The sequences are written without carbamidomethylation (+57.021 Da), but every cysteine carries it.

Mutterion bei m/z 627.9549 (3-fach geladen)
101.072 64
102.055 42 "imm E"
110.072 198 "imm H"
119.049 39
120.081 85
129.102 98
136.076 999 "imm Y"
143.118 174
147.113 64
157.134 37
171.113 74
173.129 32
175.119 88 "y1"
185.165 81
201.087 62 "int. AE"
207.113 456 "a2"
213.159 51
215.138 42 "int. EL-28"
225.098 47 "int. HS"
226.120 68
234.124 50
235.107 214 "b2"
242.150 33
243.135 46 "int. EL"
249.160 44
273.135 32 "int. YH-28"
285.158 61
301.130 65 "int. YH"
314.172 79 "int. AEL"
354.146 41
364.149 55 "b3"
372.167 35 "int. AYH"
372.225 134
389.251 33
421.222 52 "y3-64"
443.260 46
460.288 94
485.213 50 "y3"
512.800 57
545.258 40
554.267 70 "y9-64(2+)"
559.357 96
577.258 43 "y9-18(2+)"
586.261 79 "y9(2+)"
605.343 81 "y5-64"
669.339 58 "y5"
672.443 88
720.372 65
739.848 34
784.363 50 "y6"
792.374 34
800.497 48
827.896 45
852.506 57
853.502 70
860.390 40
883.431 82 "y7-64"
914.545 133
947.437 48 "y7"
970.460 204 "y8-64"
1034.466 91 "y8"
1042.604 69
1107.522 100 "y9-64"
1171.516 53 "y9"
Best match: YAELAYHSYDAIYM[+15.9949]R (99%)
Elemental formula: C86H120N20O26S; Calculated monoisotopic mass: 1880.8403 Da; Precursor error: +1.3 ppm; Matched intensity: 61%; Bonds covered: 9 of 14; Protein match: Uncharacterized protein (DPMN_088270, A0A9D4KTT1); Neutral mass: 1880.843 Da

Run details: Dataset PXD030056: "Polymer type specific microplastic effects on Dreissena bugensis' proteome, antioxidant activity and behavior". The specimen is from Dreissena rostriformis bugensis. Sample details: material: digestive gland. Digestion of the proteins employed trypsin. Acquisition was done on Q Exactive HF-X.